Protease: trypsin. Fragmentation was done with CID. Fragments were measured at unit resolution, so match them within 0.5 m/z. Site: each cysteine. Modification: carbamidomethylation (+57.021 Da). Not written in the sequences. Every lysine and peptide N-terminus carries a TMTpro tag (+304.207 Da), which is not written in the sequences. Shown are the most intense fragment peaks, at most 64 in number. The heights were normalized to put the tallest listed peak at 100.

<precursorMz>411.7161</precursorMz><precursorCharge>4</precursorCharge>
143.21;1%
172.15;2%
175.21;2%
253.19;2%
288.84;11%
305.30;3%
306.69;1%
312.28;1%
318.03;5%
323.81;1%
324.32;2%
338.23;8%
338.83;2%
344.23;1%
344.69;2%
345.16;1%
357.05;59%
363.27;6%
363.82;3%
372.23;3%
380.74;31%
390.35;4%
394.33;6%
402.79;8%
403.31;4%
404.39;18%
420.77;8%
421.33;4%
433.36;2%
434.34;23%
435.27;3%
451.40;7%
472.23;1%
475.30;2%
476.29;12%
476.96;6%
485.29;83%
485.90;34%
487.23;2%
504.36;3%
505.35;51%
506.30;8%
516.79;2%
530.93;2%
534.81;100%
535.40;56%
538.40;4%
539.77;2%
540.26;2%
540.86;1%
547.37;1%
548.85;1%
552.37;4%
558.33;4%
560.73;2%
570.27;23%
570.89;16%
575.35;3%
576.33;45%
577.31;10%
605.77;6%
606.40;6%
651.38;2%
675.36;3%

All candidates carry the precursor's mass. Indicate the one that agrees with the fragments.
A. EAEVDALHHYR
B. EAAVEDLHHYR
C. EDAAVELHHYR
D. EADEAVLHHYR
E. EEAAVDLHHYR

B fits best. b and y ions that find a matching peak: 11 for A, 18 for B, 11 for C, 11 for D and 11 for E.

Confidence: 0.99
Matched peaks: y1 (175.21) | y2 (338.23) | y5++ (363.27) | y6++ (420.77) | y7++ (485.29) | y8++ (534.81) | y8+++ (357.05) | y9++ (570.27) | y9+++ (380.74) | y10++ (605.77) | y10+++ (404.39) | b1 (434.34) | b2 (505.35) | b3 (576.33) | b3++ (288.84) | b4 (675.36) | b5++ (402.79) | y7-H2O++ (476.29) | b3-H2O (558.33) | b1 isotope (435.27) | b2 isotope (506.30) | b3 isotope (577.31)